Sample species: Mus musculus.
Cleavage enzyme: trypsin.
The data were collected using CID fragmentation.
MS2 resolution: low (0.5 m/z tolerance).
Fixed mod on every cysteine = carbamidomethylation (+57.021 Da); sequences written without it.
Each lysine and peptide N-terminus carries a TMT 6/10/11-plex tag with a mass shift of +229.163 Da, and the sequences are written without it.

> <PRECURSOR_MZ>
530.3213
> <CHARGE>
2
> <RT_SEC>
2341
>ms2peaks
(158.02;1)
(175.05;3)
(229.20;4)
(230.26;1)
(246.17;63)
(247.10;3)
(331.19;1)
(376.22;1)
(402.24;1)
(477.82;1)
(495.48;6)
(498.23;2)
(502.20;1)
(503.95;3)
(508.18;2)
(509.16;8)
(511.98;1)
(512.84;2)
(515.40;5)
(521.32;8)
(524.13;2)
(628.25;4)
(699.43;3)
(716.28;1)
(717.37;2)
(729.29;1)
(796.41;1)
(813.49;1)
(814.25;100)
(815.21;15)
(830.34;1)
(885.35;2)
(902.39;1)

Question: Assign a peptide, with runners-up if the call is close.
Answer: TALLADAR
How sure: almost certain
Alternative assignments: n/a

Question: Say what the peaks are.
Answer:
y1	175.05
y2	246.17
b3	515.40
b4	628.25
b5	699.43
b6	814.25
y2-NH3	229.20
prec-H2O++	521.32
b6 13C	815.21

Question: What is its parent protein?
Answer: Janus kinase and microtubule-interacting protein 1 (Jakmip1, Q8BVL9), residues 130 to 137.